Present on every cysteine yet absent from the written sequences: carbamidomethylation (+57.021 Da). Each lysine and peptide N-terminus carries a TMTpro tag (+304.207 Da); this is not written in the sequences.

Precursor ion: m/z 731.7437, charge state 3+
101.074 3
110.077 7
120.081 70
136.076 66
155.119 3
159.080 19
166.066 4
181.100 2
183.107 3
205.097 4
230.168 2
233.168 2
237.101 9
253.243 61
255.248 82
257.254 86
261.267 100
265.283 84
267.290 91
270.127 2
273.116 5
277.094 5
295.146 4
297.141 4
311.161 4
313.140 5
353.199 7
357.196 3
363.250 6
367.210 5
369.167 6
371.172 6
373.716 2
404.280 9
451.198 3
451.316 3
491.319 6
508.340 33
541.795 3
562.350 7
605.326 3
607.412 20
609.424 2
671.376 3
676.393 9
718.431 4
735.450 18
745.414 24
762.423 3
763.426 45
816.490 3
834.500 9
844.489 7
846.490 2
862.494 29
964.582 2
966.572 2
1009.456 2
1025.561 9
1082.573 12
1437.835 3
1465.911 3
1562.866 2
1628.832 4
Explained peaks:
y1	451.316
y2	508.340
y3	607.412
y7	964.582
b1	404.280
b2	491.319
b3	562.350
b4	676.393
b5	763.426
b6	862.494
b7	1025.561
b8	1082.573
y4-NH3	718.431
y6-NH3	846.490
b5-H2O	745.414
b6-H2O	844.489
a6	834.500
Imm-F	120.081
Imm-Y	136.076
Interpretation: VSANSVYGFTGAQVGK 99%
Modifications: only the fixed ones | Chemical formula: C86[13C]14H159N21[15N]4O29 | Calculated monoisotopic mass: 2192.2087 Da | Error: +0.3 ppm | Backbone bonds with an ion: 12 of 15 | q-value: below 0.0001 | Measured neutral mass: 2192.209 Da | Order taken from the database: T10-Q13

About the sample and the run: Sample species: Cricetulus griseus. The enzyme used for digestion was trypsin. Measurements were performed with timsTOF Pro as the instrument.